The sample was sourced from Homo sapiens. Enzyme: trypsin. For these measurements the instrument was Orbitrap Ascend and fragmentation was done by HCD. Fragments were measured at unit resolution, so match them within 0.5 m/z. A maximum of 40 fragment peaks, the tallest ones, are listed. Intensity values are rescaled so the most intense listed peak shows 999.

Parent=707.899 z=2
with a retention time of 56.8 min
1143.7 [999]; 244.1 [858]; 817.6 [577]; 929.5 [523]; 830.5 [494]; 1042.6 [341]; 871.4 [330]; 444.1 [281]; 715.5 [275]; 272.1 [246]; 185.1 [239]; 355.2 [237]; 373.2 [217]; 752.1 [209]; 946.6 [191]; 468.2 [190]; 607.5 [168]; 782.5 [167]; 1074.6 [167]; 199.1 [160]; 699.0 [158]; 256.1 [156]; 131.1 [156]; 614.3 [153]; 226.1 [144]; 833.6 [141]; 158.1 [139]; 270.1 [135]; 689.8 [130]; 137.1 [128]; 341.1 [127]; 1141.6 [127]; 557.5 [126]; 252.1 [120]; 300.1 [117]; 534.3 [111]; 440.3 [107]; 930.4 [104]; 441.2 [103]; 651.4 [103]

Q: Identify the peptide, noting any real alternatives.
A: NPEQEPIPIVLR(+10.01)
Estimated confidence: 98%

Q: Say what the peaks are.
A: y1 = 185.1, y5 = 607.5, y7 = 817.6, y8 = 946.6, y9 = 1074.6, y11++ = 651.4, b3 = 341.1, prec-H2O++ = 699.0

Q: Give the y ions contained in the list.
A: y1, y5, y7, y8, y9 and y11.

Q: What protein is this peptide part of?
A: Rho GTPase-activating protein 1 (ARHGAP1, Q07960), residues 253 to 264.

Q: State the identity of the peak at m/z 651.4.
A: The identity of the m/z 651.4 peak is y11++: the last 11 residues (PEQEPIPIVLR), charge 2+.